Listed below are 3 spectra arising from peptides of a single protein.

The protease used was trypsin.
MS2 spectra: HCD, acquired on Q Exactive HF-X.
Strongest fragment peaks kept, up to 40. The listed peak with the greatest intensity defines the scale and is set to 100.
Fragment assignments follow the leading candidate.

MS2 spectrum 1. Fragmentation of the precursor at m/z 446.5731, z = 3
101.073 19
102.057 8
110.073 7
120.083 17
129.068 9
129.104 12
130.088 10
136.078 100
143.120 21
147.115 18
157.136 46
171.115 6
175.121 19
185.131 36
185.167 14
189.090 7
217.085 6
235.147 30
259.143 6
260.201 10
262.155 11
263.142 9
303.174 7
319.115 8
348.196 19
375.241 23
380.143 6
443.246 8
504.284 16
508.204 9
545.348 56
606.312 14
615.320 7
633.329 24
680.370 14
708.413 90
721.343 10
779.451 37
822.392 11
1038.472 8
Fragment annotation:
mz,ion
175.12,y1 +R
262.16,y2 +S
375.24,y3 +I
504.28,y4 +E
633.33,y5 +E
443.25,b3 +KWQ
606.31,b4 +Y
615.32,y5-H2O
101.07,imm Q
102.06,imm E
136.08,imm Y
Sequences that fit:
#1 KWQYVEEISR, secure
Probably mixed in: LAYVGITR, 2+, precursor 446.77. Ions: b2 185.13, b3 348.20, y5 545.35, y6 708.41, y7 779.45

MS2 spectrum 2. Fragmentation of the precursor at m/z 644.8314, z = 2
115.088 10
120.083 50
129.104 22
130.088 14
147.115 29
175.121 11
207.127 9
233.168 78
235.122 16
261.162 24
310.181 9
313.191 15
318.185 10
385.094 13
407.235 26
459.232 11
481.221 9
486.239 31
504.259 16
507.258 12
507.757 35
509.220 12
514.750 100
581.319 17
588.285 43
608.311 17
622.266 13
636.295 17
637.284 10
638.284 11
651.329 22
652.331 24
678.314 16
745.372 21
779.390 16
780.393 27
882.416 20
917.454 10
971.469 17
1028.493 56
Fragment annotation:
mz,ion
147.12,y1 +K
310.18,y2 +Y
407.24,y3 +P
608.31,y5 +SN
745.37,y6 +H
971.47,y8 +PE
486.24,y8^2
1028.49,y9 +G
514.75,y9^2
588.29,y10^2 +F
261.16,b2 +LF
318.19,b3 +G
882.42,b8
129.10,y1-H2O
130.09,y1-NH3
233.17,a2
120.08,imm F
Sequences that fit:
#1 LFGPEHSNPYK, secure

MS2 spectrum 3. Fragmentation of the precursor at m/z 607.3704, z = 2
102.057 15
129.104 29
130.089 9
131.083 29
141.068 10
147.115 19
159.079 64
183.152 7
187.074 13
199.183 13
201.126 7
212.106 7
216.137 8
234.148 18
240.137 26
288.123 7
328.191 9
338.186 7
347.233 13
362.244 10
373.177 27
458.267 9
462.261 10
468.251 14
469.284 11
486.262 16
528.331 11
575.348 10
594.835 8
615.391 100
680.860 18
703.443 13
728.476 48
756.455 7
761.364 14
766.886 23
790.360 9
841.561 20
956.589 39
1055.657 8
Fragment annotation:
mz,ion
147.12,y1 +K
362.24,y3 +SK
615.39,y6 +PGV
728.48,y7 +L
841.56,y8 +I
956.59,y9 +D
1055.66,y10 +V
528.33,y10^2
159.08,b2 +GT
373.18,b4 +VD
486.26,b5 +I
129.10,y1-H2O
130.09,y1-NH3
141.07,b2-H2O
240.14,b3-H2O
468.25,b5-H2O
131.08,a2
458.27,a5
201.13,internal TV
216.14,internal SK
328.19,internal VDI
469.28,internal PGVSK
Sequences that fit:
#1 GTVDILPGVSKK, probable
Probably mixed in: TGEGDGDDEQIKIDLSK, 3+, precursor 607.30. Ions: y2 234.15, b3 288.12, y3 347.23, y4 462.26, y5 575.35, y6 703.44

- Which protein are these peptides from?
  Histidine--tRNA ligase (hisS, A0AAW9JWI3, Carnobacterium maltaromaticum).

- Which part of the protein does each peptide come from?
  GTVDILPGVSKK (8-19), KWQYVEEISR (19-28), LFGPEHSNPYK (95-105).

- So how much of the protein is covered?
  Together they cover 32 out of 441 residues (7%).